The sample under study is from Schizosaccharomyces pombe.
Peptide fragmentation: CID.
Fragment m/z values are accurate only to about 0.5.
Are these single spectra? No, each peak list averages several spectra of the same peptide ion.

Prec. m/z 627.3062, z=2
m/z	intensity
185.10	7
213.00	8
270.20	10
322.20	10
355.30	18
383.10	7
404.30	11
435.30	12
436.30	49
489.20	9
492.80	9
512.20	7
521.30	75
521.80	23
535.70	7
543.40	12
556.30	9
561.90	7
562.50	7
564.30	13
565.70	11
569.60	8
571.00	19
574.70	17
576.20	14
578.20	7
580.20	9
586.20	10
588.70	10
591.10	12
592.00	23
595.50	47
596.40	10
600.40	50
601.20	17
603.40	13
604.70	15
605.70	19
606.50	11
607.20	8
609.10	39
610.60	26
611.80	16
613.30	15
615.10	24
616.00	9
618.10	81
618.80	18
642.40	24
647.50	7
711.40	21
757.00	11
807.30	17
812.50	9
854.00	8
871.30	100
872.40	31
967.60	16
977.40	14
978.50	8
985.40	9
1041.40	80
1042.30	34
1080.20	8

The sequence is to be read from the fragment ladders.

The neutral mass is 1252.598 Da for the 2+ precursor at m/z 627.3062.

From the C-terminus, the y series, with water plus one proton (19.018) as its origin:
y2 322.20: +303.18 = a gap (could be F + R, or M(+15.99) + R, in either order)
y3 435.30: +113.10 = L/I
y4 564.30: +129.00 = E
y5 711.40: +147.10 = a mass that would fit F, or M(+15.99)
y ion 871.30: +159.90 = a gap (could be C + G, in either order)
y ion 1041.40: +170.10 = a gap (could be A + V, or G + L/I, in either order)
From the last y ion to the intact peptide (MH+): 212.21 = a gap (could be D + P, or L/I + V, in either order)

b series | from N-terminus | start H+ (1.007):
b2 213.00: +211.99 = a gap (could be D + P, or L/I + V, in either order)
b3 270.20: +57.20 = G
b4 383.10: +112.90 = L/I
b ion 543.40: +160.30 = a gap (could be C + G, in either order)

Sequence with mass gaps: <211.99>GL<160.30><147.10>EL<303.18>. Leu and Ile weigh the same, so both are written L.

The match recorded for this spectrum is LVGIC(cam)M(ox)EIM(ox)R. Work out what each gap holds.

211.99 = LV (calculated 212.152)
160.30 = C(cam) (calculated 160.031)
147.10 = M(ox) (calculated 147.035)
303.18 = M(ox)R (calculated 303.137)
Peptide mass: 1252.598 Da (calculated).

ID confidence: 99%
Explained peaks:
a2 185.10
b2 213.00
b3 270.20
y2 322.20
a4 355.30
b4 383.10
y3 435.30
y6++ 436.30
y7++ 492.80
y8-H2O++ 512.20
y8++ 521.30
b5 543.40
y9-H2O++ 561.90
y4 564.30
y9++ 571.00
prec-H2O++ 618.10
y5 711.40
y6 871.30
y6 M+1 872.40
y8 1041.40
y8 M+1 1042.30